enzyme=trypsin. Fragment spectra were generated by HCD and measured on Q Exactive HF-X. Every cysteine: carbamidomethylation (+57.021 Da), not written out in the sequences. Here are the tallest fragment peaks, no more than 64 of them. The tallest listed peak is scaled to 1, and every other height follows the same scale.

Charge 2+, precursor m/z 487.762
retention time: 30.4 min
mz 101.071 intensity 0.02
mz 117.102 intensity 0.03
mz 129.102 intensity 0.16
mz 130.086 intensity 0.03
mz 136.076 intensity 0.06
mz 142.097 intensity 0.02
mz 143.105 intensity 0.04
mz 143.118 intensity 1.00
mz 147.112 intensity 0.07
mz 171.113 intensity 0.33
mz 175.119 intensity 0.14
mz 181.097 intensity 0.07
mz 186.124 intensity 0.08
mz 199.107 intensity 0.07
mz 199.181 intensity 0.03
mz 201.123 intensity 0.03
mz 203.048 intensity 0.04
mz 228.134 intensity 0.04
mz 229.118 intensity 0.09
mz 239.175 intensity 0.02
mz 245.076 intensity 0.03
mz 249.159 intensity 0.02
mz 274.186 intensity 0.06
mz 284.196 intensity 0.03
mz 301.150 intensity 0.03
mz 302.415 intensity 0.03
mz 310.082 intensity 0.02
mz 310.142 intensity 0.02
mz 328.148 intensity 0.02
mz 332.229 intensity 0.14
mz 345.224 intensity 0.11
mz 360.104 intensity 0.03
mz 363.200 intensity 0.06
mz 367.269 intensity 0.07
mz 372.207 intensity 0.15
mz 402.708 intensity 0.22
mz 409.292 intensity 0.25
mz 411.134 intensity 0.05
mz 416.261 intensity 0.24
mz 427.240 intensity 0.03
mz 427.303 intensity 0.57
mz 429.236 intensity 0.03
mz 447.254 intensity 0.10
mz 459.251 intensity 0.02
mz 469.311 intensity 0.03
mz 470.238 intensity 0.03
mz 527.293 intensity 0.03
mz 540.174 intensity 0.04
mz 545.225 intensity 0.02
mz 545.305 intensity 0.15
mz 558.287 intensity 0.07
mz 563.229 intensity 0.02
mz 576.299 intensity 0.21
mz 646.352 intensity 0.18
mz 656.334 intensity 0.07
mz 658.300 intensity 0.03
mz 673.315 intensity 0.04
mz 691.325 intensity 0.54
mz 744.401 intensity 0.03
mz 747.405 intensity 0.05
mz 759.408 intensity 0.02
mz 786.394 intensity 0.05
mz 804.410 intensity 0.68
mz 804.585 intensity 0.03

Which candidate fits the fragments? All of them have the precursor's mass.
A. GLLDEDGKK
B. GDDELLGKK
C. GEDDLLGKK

(A)
For the b and y ions, the match counts are 10 for A, 3 for B and 3 for C.

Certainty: 0.99
Assigned peaks:
129.102  y1-H2O
130.086  y1-NH3
143.118  a2
147.112  y1
171.113  b2
186.124  int(GK)
201.123  int(LD-CO)
229.118  int(LD)
245.076  int(DE)
284.196  b3
301.150  int(DGK)
332.229  y3
360.104  int(DED)
402.708  y7++
447.254  y4
459.251  y8++
558.287  y5-H2O
576.299  y5
673.315  y6-H2O
691.325  y6
786.394  y7-H2O
804.410  y7